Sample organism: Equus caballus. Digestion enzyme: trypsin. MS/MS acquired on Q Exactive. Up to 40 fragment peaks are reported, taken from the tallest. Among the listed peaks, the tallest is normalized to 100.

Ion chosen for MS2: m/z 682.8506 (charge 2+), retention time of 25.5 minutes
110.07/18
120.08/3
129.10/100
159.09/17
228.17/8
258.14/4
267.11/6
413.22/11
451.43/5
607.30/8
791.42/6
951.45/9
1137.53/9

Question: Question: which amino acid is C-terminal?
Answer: That is lysine (K).

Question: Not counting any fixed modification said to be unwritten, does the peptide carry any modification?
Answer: Yes, carbamidomethylation on C4.

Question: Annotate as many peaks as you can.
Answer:
* 110.07 = H immonium
* 129.10 = y(1)-H2O
* 159.09 = W immonium
* 228.17 = b(2)
* 258.14 = y(2)-H2O
* 267.11 = HE internal
* 413.22 = y(3)
* 607.30 = y(5)
* 791.42 = y(7)
* 951.45 = y(8)
* 1137.53 = y(9)

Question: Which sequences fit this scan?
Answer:
#1 VKWC(cam)AIGHHEK, 99%

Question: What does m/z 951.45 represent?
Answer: m/z 951.45, ion y(8), the last 8 residues (CAIGHHEK), charge 1+.

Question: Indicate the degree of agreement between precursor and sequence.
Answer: Compared with the calculated m/z (682.8482), the error amounts to +3.5 ppm.